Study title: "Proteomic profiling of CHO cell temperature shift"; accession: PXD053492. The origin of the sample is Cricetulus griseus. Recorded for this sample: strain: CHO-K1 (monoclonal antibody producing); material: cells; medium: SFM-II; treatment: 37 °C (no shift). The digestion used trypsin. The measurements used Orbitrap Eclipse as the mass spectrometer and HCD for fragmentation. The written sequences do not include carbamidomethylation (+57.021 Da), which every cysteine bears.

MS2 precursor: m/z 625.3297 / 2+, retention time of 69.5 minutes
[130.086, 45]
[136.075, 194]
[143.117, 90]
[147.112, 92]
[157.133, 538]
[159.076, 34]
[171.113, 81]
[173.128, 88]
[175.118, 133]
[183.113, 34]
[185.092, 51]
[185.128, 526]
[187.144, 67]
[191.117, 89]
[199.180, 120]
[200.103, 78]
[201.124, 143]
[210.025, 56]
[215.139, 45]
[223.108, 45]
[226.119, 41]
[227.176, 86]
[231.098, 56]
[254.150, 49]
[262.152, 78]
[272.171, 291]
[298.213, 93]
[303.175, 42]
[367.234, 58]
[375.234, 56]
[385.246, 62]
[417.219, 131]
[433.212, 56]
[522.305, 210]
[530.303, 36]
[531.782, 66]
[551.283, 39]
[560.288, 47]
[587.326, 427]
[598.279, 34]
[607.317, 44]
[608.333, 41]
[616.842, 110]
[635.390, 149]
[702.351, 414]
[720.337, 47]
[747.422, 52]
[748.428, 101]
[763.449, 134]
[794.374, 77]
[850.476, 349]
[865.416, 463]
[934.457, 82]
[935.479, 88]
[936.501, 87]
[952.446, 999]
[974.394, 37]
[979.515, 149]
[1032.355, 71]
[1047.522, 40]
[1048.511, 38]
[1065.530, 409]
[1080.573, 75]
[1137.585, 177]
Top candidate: ALLSYDGINQR
Confidence: 0.99
Modified residues: none
Chemical formula: C54H88N16O18
Calculated monoisotopic mass: 1248.6463 Da
Matched intensity: 61%
Backbone bonds with an ion: 9 of 10
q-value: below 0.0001
Measured neutral mass: 1248.645 Da
Stretches of unproven order: A1-L2
Matched peaks:
136.075 → Y immonium
143.117 → internal GI-CO
157.133 → a2
171.113 → internal GI
173.128 → internal LS-CO
175.118 → y1
183.113 → internal LS-H2O
185.128 → b2
199.180 → internal LL-CO
201.124 → internal LS
227.176 → internal LL
298.213 → b3
303.175 → y2
367.234 → b4-H2O
385.246 → b4
417.219 → y3
433.212 → y7^2
530.303 → y4
587.326 → y5
702.351 → y6
865.416 → y7
952.446 → y8
1047.522 → y9-H2O
1048.511 → y9-NH3
1065.530 → y9